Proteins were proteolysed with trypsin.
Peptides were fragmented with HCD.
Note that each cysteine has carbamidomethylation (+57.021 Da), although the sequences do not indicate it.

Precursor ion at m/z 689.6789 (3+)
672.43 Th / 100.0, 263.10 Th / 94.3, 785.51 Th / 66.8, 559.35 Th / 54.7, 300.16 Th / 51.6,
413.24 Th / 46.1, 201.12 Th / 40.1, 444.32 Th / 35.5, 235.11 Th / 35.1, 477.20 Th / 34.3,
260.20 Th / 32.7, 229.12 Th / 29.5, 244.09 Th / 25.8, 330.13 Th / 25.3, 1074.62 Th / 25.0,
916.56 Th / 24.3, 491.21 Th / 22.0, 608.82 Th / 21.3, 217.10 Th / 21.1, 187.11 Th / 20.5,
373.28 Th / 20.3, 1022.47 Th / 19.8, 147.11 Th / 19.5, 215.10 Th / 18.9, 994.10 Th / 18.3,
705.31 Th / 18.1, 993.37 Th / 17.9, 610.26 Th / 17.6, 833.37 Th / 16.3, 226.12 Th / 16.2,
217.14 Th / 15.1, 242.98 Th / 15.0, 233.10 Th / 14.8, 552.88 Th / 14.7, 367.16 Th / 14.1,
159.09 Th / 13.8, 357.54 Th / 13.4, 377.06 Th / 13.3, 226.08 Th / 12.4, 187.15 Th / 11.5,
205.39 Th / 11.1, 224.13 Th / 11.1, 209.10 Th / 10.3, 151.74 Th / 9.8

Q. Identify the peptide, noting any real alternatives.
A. FDVDLDQCGTMILDALIK
Match confidence: near certain

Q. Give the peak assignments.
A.
147.11	y1
187.11	int. DV-28
187.15	y3^2+
201.12	int. DL-28
215.10	int. DV
229.12	int. DL
233.10	int. TM
235.11	a2
244.09	int. DQ
260.20	y2
263.10	b2
300.16	int. LDA
330.13	int. DVD
373.28	y3
413.24	int. ILDA
444.32	y4
477.20	b4
559.35	y5
608.82	y11-18^2+
672.43	y6
705.31	b6
785.51	y7
833.37	b7
916.56	y8
1074.62	y10

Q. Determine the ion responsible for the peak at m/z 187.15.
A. m/z: 187.15 | Ion: y3^2+ | Description: the last 3 residues (LIK), charge 2+

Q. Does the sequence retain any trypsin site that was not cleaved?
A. No site was missed.

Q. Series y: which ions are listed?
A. y1, y2, y3, y4, y5, y6, y7, y8 and y10.

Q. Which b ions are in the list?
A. b2, b4, b6 and b7.